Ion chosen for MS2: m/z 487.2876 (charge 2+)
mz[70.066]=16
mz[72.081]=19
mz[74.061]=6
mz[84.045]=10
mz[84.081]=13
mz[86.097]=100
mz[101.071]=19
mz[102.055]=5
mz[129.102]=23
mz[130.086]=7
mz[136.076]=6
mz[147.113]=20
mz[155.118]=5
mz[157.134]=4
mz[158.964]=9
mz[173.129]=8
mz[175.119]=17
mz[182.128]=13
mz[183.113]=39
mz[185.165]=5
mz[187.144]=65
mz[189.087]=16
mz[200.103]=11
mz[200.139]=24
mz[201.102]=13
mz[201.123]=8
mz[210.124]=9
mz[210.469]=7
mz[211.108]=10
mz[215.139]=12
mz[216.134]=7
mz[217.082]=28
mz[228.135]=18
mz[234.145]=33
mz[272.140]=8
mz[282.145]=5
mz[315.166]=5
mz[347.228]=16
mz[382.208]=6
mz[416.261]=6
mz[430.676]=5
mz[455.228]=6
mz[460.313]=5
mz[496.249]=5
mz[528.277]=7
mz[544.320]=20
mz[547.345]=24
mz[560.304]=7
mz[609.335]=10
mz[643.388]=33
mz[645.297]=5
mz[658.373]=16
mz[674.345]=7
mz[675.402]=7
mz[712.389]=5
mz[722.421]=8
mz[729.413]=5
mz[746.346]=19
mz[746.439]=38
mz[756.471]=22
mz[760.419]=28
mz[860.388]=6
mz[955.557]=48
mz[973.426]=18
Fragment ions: 72.081 Imm-V, 84.045 Imm-Q-NH3, 84.081 Imm-K-NH3, 86.097 Imm-L/I, 101.071 a1, 129.102 y1-H2O, 130.086 y1-NH3, 147.113 y1, 173.129 internal SI-CO, 183.113 internal SI-H2O, 200.103 internal AQ, 200.139 a2, 201.123 internal SI, 210.124 b2-H2O, 211.108 b2-NH3, 216.134 y2-H2O, 228.135 b2, 234.145 y2, 282.145 b3-NH3, 347.228 y3, 460.313 y4, 496.249 b5-H2O, 547.345 y5, 609.335 b6-H2O, 658.373 y6-NH3, 675.402 y6, 722.421 b7-H2O, 729.413 y7-NH3, 746.439 y7
Call: QVAQSILSK (99%)
Elemental formula: C42H76N12O14 | Mass error: +0.3 ppm | Share of listed intensity explained: 51% | Bond coverage: 7 of 8 | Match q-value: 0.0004 | From protein: Putative sensor protein (NVIE_001930, A0A060HLB0) | Taxon: Nitrososphaera viennensis

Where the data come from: The origin of the sample is Nitrososphaera viennensis EN76. Experimental condition: strain: EN76; material: membrane fraction; medium: freshwater medium with ammonium chloride and pyruvate; setting: continuous bioreactor culture; extract: n-dodecyl-beta-D-maltoside solubilised membrane proteins, gel bands. Protease: trypsin. The mass spectrometer was Q Exactive HF. Charge deconvolution was applied to those fragments whose charge was readable.